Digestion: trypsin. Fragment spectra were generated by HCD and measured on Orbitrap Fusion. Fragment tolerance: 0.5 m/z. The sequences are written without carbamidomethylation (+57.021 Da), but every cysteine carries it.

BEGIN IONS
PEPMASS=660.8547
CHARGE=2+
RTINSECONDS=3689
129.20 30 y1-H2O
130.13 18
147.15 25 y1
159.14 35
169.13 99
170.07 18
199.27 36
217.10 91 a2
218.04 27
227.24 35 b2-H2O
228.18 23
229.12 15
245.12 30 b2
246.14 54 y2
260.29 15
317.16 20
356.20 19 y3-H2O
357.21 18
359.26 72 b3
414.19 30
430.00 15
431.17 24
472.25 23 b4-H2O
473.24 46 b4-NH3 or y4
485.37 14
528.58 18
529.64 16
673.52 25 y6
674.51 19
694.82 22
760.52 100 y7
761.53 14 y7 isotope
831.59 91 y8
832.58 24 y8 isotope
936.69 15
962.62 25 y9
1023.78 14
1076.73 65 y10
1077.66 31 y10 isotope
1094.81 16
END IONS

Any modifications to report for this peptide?
No modifications to list.

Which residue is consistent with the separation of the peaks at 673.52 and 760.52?
gap=87.00; residue=serine (S); residue mass=87.03

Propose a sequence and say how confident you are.
LMNMASSLVQVK
ID confidence: 99%